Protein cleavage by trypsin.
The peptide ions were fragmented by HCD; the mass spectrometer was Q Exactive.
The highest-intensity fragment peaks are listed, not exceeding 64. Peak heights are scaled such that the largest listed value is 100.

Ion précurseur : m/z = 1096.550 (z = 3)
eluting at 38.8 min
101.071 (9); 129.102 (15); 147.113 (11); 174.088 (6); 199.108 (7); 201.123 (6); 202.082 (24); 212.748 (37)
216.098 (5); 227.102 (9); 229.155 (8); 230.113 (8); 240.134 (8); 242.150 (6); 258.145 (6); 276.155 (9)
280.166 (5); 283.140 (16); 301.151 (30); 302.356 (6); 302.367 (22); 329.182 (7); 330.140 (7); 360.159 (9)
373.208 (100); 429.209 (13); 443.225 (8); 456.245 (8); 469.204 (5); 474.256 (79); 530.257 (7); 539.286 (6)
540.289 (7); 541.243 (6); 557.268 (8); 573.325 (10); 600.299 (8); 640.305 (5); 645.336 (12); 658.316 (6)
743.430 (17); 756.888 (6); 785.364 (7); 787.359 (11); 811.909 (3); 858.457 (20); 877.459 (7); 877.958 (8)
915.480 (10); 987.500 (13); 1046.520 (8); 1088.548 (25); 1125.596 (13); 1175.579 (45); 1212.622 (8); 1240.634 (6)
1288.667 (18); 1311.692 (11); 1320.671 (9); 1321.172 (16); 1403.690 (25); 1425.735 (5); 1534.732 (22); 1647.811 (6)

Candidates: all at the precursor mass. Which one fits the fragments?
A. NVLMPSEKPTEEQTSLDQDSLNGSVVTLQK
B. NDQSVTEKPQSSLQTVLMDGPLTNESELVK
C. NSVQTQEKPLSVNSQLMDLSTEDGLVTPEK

NSVQTQEKPLSVNSQLMDLSTEDGLVTPEK (C).

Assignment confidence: 99%
Ion assignments: 147.11 -> y1 | 276.16 -> y2 | 373.21 -> y3 | 474.26 -> y4 | 573.33 -> y5 | 743.43 -> y7 | 858.46 -> y8 | 987.50 -> y9 | 1088.55 -> y10 | 1175.58 -> y11 | 1288.67 -> y12 | 1403.69 -> y13 | 1534.73 -> y14 | 1647.81 -> y15 | 202.08 -> b2 | 301.15 -> b3 | 429.21 -> b4 | 530.26 -> b5 | 658.32 -> b6 | 787.36 -> b7 | 1125.60 -> b10 | 1212.62 -> b11 | 1311.69 -> b12 | 1425.74 -> b13 | 756.89 -> b14++ | 877.46 -> b16++ | 129.10 -> y1-H2O | 258.15 -> y2-H2O | 456.25 -> y4-H2O | 283.14 -> b3-H2O | 640.31 -> b6-H2O | 811.91 -> b15-H2O++ | 174.09 -> a2 | 199.11 -> int(TP) | 201.12 -> int(LS) | 216.10 -> int(SQ) | 227.10 -> int(PE) | 230.11 -> int(QT) | 242.15 -> int(QL) | 329.18 -> int(VQT) | 330.14 -> int(NSQ) | 360.16 -> int(LMD) | 443.23 -> int(NSQL) | 101.07 -> imm(Q) | 877.96 -> b16++ isotope